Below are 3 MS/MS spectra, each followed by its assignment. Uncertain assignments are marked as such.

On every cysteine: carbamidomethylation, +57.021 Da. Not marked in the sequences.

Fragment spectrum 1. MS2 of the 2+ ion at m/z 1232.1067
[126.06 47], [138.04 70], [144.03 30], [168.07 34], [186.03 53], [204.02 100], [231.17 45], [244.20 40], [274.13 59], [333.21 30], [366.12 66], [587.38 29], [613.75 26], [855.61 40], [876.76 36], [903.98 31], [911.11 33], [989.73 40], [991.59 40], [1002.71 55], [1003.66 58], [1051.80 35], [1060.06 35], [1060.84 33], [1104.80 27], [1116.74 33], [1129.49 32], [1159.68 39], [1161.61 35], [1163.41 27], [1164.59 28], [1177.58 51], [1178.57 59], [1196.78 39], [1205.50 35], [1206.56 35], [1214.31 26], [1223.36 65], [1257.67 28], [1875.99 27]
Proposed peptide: TEIDKPSQMQVTDVQDNSISVK with an M+1 precursor
Reliability: favoured, 75%
Other candidates: -
Assignments: y18^2 (1002.71), b2 (231.17), y9 (989.73), y11 (1205.50), y19^2 (1060.06), y20^2 (1116.74), y3 (333.21), b5 (587.38), b11 (1257.67), y10 (1104.80), y17 (1875.99)

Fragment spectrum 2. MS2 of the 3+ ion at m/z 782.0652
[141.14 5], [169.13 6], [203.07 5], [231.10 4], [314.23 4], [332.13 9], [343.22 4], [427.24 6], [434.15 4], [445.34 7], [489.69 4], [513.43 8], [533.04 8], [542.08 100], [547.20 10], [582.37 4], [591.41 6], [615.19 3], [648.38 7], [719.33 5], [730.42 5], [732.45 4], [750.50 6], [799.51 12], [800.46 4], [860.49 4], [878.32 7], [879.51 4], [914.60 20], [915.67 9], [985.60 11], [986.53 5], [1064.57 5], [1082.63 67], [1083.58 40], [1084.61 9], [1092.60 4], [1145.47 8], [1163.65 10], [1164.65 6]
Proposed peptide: TETITGFQVDAVPAN(deam)GQTPIQR
Reliability: probable, 85%
Other candidates: TETITGFQVDAVPANGQ(deam)TPIQR [outside chance, 5%]
The doubt is over which residue is modified.
Assignments (top candidate): y10^2 (542.08), y10 (1082.63), y10 isotope (1083.58), y8 (914.60), y7 (799.51), y9 (985.60), b11 (1163.65), b3 (332.13), y8 isotope (915.67), y10-H2O^2 (533.04), y4 (513.43), b4 (445.34), b4-H2O (427.24), y11^2 (591.41), b7 (750.50), y9 isotope (986.53), b2 (231.10), b10 (1092.60), y7 isotope (800.46), b8-H2O (860.49), b7-H2O (732.45), b3-H2O (314.23)

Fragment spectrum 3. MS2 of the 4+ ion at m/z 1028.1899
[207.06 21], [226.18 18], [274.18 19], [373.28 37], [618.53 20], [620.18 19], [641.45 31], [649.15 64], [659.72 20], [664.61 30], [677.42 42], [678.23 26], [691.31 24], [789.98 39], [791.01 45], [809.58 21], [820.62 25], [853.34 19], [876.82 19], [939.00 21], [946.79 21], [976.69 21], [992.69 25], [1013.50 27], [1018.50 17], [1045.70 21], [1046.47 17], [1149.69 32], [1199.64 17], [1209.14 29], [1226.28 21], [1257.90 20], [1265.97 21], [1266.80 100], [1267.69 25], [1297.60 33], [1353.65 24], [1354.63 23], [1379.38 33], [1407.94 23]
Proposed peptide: FSPATHPSEGLEENYCRNPDNDPQGPWCYTTDPEK with an M+1 precursor
Reliability: favoured, 65%
Other candidates: FSPATHPSEGLEENYCRN(deam)PDNDPQGPWCYTTDPEK [outside chance, 10%]; FSPATHPSEGLEENYCRNPDN(deam)DPQGPWCYTTDPEK [outside chance, 5%]; FSPATHPSEGLEEN(deam)YCRNPDNDPQGPWCYTTDPEK [outside chance, 5%]
Assignments (top candidate): y10^2 (649.15), y11^2 (677.42), y13^2 (789.98), y3 (373.28), b6 (641.45), y8 (1013.50), y11 (1353.65), y11 isotope (1354.63), a2 (207.06), b18^2 (1045.70), b22^2 (1265.97), b17^3 (659.72), y7 (853.34), b23^3 (876.82), y9 (1199.64)

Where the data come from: The sample comes from Homo sapiens. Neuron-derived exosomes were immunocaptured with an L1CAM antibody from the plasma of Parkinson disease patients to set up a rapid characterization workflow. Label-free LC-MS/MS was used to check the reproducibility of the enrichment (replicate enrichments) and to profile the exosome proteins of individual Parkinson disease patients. Conditions of this sample: material: neuron-derived exosomes from blood plasma; clinical group: Parkinson disease; extract: L1CAM immunocapture, S-trap tryptic digest. Proteolysis was carried out with trypsin. The spectra come from Orbitrap Fusion, and fragmentation was by HCD. Fragments were measured at unit resolution, so match them within 0.5 m/z.